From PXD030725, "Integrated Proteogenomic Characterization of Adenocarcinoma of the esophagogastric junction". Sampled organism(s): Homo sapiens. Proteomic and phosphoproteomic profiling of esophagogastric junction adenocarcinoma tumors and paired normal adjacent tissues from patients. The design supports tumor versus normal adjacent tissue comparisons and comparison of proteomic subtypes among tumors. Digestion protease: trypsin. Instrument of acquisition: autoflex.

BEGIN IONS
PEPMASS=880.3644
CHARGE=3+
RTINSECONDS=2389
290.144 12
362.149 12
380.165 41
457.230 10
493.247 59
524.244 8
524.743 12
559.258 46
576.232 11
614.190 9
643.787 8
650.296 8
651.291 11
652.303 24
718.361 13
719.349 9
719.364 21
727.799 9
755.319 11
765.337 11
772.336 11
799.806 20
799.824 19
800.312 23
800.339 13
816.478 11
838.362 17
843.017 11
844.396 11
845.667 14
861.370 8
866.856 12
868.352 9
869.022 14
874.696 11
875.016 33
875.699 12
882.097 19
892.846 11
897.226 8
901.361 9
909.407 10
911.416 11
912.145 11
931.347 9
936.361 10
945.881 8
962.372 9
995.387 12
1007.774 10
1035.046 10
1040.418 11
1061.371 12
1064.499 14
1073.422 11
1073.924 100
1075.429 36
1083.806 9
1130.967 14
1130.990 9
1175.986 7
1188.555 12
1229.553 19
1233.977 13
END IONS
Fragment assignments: 290.144 (y2), 650.296 (y6), 838.362 (y8), 909.407 (y9), 559.258 (y11^2), 652.303 (y12^2), 727.799 (y13^2), 799.824 (y15^2), 1073.924 (y19^2), 380.165 (b3), 493.247 (b4), 718.361 (b6), 901.361 (b15^2), 995.387 (b17^2), 643.787 (y12-17^2), 892.846 (b15-17^2), 936.361 (b16-17^2), 1130.967 (b20-18^2), 874.696 (precursor-17^3)
Assignment: NQHIPQYC(+57.02)GSC(+47.98)WAHASTSAMADR
Estimated probability: 0.85
Other candidates: something unlisted (prob. 0.15)
Elemental formula: C107H159N35O38S3 | Theoretical neutral mass: 2638.0747 Da | Mass error: -1.3 ppm | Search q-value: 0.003 | From protein: Cathepsin Z (CTSZ, Q9UBR2) | Location: 82-104 | Precursor neutral mass: 2638.071 Da | Residues whose order the peaks leave open: N1-H3, P5-Q6, Y7-C8, G9-S10, A13-H14, S16-T17, S18-A21, D22-R23